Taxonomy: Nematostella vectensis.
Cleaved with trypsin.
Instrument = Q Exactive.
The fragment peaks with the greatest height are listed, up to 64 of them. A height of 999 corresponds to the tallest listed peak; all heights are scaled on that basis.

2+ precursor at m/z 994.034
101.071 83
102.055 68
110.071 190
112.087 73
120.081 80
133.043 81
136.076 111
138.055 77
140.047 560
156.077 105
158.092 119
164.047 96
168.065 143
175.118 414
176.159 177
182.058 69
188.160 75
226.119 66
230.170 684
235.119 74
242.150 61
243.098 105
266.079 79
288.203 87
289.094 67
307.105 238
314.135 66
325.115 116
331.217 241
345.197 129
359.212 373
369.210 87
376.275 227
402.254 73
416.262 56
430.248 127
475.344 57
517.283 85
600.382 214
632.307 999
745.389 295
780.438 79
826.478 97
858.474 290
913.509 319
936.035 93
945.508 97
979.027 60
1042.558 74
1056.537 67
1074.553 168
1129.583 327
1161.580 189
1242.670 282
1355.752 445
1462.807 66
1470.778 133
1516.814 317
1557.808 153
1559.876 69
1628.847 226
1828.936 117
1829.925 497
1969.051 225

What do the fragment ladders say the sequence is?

A neutral mass of 1986.053 Da follows from the precursor at m/z 994.034 with charge 2+.

y ions read from the C-terminal end; the starting point is water plus a proton (19.018):
y1 175.118: +156.100 = R
y2 288.203: +113.085 = L/I
y3 416.262: +128.059 = Q
y5 600.382: +184.120 = a gap consistent with A + L/I
y7 826.478: +226.096 = a gap consistent with E + P
y8 913.509: +87.031 = S
y9 1042.558: +129.049 = E
y10 1129.583: +87.025 = S
y11 1242.670: +113.087 = L/I
y12 1355.752: +113.082 = L/I
y13 1470.778: +115.026 = D
y14 1557.808: +87.030 = S
y15 1628.847: +71.039 = A
What is left from the last y ion to MH+: 358.21 = E with the terminal +229.16

b ions, from the N-terminus, starting at a proton (1.007):
b1 359.212: +358.205 = E with the terminal +229.16
b2 430.248: +71.036 = A
b3 517.283: +87.035 = S
b4 632.307: +115.024 = D
b5 745.389: +113.082 = L/I
b6 858.474: +113.085 = L/I
b7 945.508: +87.034 = S
b8 1074.553: +129.045 = E
b9 1161.580: +87.027 = S

Sequence with mass gaps: (+229.16)-EASDLLSES[gap 226.096][gap 184.120]QLR. Read L as L or I.

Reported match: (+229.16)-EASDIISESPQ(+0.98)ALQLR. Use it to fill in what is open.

Gap 226.096 -> PQ(+0.98) (226.095)
Gap 184.120 -> AL (184.121)
The whole peptide comes to 1986.047 Da, against 1986.053 measured.

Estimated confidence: confident, 98%
Assignments: 101.071 Q immonium | 102.055 E immonium | 112.087 R-NH3 immonium | 158.092 y1-NH3 | 175.118 y1 | 230.170 tag ion | 242.150 internal LQ | 288.203 y2 | 314.135 internal ESP | 331.217 a1 | 359.212 b1 | 402.254 a2 | 416.262 y3 | 430.248 b2 | 517.283 b3 | 600.382 y5 | 632.307 b4 | 745.389 b5 | 826.478 y7 | 858.474 b6 | 913.509 y8 | 945.508 b7 | 1042.558 y9 | 1056.537 b8-H2O | 1074.553 b8 | 1129.583 y10 | 1161.580 b9 | 1242.670 y11 | 1355.752 y12 | 1470.778 y13 | 1557.808 y14 | 1628.847 y15